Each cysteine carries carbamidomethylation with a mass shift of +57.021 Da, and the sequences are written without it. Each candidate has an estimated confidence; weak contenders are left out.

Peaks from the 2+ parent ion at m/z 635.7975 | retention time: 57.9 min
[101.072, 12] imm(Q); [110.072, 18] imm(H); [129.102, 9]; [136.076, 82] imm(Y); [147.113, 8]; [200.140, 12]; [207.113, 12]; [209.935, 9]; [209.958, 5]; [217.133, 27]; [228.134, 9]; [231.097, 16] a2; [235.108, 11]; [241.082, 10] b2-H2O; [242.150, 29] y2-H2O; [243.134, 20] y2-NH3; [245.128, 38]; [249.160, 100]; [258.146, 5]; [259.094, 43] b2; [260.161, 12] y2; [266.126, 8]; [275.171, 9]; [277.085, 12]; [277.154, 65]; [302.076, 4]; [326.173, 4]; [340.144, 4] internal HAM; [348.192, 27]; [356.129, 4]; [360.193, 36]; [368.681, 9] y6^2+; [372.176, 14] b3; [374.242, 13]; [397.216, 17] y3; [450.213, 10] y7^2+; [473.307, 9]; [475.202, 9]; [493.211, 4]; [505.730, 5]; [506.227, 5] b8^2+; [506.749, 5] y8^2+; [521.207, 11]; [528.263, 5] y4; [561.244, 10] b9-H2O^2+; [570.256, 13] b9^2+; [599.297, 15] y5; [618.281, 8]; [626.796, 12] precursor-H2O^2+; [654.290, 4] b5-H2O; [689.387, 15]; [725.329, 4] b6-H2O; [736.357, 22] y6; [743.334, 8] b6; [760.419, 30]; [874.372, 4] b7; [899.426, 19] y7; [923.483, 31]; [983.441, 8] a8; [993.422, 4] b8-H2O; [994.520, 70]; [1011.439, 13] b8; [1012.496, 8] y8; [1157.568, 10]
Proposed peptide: EEIYHAMHQL (prob. 0.99)
Mods: none | Calculated monoisotopic mass: 1269.5812 Da | Mass error: -0.6 ppm | Backbone bonds with an ion: 8 of 9 | Precursor neutral mass: 1269.580 Da | Stretches of unproven order: none
Probable second peptide in the scan: IYAYATDVVQK [z=2] - y1 147.11, y2 275.17, b2 277.15, b3 348.19, y3 374.24, y4 473.31, y6 689.39, y7 760.42, y8 923.48, y9 994.52

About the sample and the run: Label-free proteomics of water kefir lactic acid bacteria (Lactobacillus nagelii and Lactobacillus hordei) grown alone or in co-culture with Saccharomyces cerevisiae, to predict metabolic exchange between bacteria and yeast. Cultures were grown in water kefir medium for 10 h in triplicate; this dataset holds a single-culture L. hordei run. Recorded for this sample: organism: Liquorilactobacillus hordei; strain: TMW 1.1822; material: whole culture cells; treatment: none (single culture); time: 10 hour; medium: water kefir medium. Digested with trypsin. Setup: Q Exactive HF, HCD.